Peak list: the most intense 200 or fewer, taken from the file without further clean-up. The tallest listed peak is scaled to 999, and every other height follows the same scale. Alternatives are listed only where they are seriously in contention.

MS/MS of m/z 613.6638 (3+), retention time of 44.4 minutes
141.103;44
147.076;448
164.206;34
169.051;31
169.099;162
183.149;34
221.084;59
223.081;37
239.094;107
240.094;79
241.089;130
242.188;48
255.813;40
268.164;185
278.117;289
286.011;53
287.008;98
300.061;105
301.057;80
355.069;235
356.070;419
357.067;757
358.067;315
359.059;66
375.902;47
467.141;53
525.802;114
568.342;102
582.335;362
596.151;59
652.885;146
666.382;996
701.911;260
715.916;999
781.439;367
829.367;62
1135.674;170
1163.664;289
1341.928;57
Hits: {"KGWTARPGVPIPAVMMQ": "probable, 90%"}
Mods: none
Chemical formula: C83H135N23O20S2
Precursor error: +0.0 ppm
Share of listed intensity explained: 55%
Measured neutral mass: 1837.970 Da
Stretches of unproven order: K1-P10, P12-A13
Fragment matches: 147.076 y1, 278.117 y2, 525.802 b10 2+, 1163.664 b11, 582.335 b11 2+, 666.382 b13 2+, 715.916 b14 2+, 781.439 b15 2+, 169.099 b2-NH3, 1135.674 a11, 268.164 int PAV

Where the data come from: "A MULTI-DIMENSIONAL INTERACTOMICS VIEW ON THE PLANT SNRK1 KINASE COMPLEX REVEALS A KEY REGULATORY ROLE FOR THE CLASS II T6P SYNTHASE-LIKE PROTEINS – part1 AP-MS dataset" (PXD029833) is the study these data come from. Source species: Arabidopsis thaliana. The digestion used trypsin.